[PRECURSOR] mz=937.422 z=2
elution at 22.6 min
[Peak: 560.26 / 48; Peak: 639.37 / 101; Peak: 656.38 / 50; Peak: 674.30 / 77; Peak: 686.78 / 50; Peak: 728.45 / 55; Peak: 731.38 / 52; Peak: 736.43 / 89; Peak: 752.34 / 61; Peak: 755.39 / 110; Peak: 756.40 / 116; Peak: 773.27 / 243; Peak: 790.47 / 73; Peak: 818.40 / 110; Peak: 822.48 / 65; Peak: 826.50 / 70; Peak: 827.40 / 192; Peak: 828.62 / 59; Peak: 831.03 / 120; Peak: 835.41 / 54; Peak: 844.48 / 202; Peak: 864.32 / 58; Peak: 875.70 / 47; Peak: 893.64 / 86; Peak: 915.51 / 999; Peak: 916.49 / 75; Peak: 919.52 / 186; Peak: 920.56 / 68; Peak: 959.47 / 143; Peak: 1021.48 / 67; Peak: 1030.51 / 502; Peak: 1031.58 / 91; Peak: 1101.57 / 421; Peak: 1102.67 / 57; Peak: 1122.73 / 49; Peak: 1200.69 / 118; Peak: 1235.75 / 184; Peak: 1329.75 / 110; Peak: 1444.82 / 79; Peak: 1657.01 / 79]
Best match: NVSEDEVADPSGNENVAK
Certainty: 99%
Modified residues: none | Formula: C75H120N22O34 | Calculated monoisotopic mass: 1872.8337 Da | Share of listed intensity explained: 71% | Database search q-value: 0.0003 | Source protein: Ribosome-binding ATPase YchF (ychF, P37518) | Protein's organism: Bacillus subtilis | Neutral mass: 1872.829 Da | Peptide ends: one end was not made by the enzyme
Peak labels:
[Peak: 560.26 / 48 "y5"; Peak: 639.37 / 101 "?"; Peak: 656.38 / 50 "?"; Peak: 674.30 / 77 "?"; Peak: 686.78 / 50 "?"; Peak: 728.45 / 55 "?"; Peak: 731.38 / 52 "y7"; Peak: 736.43 / 89 "?"; Peak: 752.34 / 61 "?"; Peak: 755.39 / 110 "b7-H2O"; Peak: 756.40 / 116 "b7-NH3"; Peak: 773.27 / 243 "b7"; Peak: 790.47 / 73 "?"; Peak: 818.40 / 110 "y8"; Peak: 822.48 / 65 "?"; Peak: 826.50 / 70 "b8-H2O"; Peak: 827.40 / 192 "b8-NH3"; Peak: 828.62 / 59 "?"; Peak: 831.03 / 120 "y16²⁺"; Peak: 835.41 / 54 "?"; Peak: 844.48 / 202 "b8"; Peak: 864.32 / 58 "?"; Peak: 875.70 / 47 "?"; Peak: 893.64 / 86 "?"; Peak: 915.51 / 999 "y9"; Peak: 916.49 / 75 "y9 isotope"; Peak: 919.52 / 186 "?"; Peak: 920.56 / 68 "?"; Peak: 959.47 / 143 "b9"; Peak: 1021.48 / 67 "?"; Peak: 1030.51 / 502 "y10"; Peak: 1031.58 / 91 "y10 isotope"; Peak: 1101.57 / 421 "y11"; Peak: 1102.67 / 57 "y11 isotope"; Peak: 1122.73 / 49 "?"; Peak: 1200.69 / 118 "y12"; Peak: 1235.75 / 184 "?"; Peak: 1329.75 / 110 "y13"; Peak: 1444.82 / 79 "y14"; Peak: 1657.01 / 79 "?"]

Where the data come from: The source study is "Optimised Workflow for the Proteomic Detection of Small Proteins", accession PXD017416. Species sampled: Bacillus subtilis subsp. subtilis str. 168. Sample details: strain: 168 trp+; material: cells (intracellular proteins); extract: Arg-C digest; method: LTQ Orbitrap Elite, CID. The fragments were produced by CID. Expect fragment mass errors of up to 0.5 m/z.